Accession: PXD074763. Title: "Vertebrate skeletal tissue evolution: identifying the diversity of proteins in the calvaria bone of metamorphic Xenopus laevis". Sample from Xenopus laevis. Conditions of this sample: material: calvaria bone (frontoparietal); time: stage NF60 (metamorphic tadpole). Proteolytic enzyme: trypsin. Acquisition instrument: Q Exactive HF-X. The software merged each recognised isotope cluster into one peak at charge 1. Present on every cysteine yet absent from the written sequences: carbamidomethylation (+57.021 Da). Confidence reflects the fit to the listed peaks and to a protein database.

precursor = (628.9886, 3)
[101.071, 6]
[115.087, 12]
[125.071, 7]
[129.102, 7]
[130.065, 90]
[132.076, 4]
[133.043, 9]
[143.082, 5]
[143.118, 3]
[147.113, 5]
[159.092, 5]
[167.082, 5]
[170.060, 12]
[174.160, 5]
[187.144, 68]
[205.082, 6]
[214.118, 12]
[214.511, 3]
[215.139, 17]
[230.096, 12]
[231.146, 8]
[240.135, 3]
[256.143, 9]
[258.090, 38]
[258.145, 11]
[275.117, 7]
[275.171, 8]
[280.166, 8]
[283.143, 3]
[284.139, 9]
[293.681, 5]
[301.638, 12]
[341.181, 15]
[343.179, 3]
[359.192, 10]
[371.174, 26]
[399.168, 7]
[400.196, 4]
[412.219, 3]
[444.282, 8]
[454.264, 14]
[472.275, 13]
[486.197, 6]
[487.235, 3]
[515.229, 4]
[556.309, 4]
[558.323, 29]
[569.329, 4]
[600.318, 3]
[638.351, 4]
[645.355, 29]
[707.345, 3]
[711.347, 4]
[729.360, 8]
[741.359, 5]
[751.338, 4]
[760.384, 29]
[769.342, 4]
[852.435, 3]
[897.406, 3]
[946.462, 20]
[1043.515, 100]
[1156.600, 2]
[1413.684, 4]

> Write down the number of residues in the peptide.
Length: 17 residues.

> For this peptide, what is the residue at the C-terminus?
Residue: lysine (K).

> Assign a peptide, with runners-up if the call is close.
TISGLPCLPWDSPSVQK, very strong, 99%

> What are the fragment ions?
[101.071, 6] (immonium Q)
[115.087, 12] (unknown)
[125.071, 7] (unknown)
[129.102, 7] (y1-H2O+)
[130.065, 90] (unknown)
[132.076, 4] (unknown)
[133.043, 9] (immonium C(cam))
[143.082, 5] (unknown)
[143.118, 3] (unknown)
[147.113, 5] (y1+)
[159.092, 5] (immonium W)
[167.082, 5] (unknown)
[170.060, 12] (unknown)
[174.160, 5] (unknown)
[187.144, 68] (a2+)
[205.082, 6] (unknown)
[214.118, 12] (unknown)
[214.511, 3] (unknown)
[215.139, 17] (b2+)
[230.096, 12] (internal PC-CO)
[231.146, 8] (unknown)
[240.135, 3] (unknown)
[256.143, 9] (internal PW-CO)
[258.090, 38] (internal PC)
[258.145, 11] (y2-NH3+)
[275.117, 7] (unknown)
[275.171, 8] (y2+)
[280.166, 8] (unknown)
[283.143, 3] (unknown)
[284.139, 9] (internal PW)
[293.681, 5] (unknown)
[301.638, 12] (unknown)
[341.181, 15] (b4-H2O+)
[343.179, 3] (unknown)
[359.192, 10] (b4+)
[371.174, 26] (internal LPC)
[399.168, 7] (internal PWD)
[400.196, 4] (unknown)
[412.219, 3] (internal PSVQ)
[444.282, 8] (a5+)
[454.264, 14] (b5-H2O+)
[472.275, 13] (b5+)
[486.197, 6] (internal PWDS)
[487.235, 3] (unknown)
[515.229, 4] (unknown)
[556.309, 4] (unknown)
[558.323, 29] (y5+)
[569.329, 4] (b6+)
[600.318, 3] (unknown)
[638.351, 4] (unknown)
[645.355, 29] (y6+)
[707.345, 3] (y12++)
[711.347, 4] (b7-H2O+)
[729.360, 8] (b7+)
[741.359, 5] (unknown)
[751.338, 4] (unknown)
[760.384, 29] (y7+)
[769.342, 4] (unknown)
[852.435, 3] (unknown)
[897.406, 3] (unknown)
[946.462, 20] (y8+)
[1043.515, 100] (y9+)
[1156.600, 2] (y10+)
[1413.684, 4] (y12+)

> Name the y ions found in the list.
y1, y2, y5, y6, y7, y8, y9, y10 and y12.

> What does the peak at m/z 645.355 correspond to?
Assignment for m/z 645.355: y6+, i.e. the last 6 residues (SPSVQK), charge 1+.

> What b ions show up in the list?
b2, b4, b5, b6 and b7.

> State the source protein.
Prothrombin (LOC443652, Q6GNK4), residues 230 to 246; number of other genes with the same peptide: 2.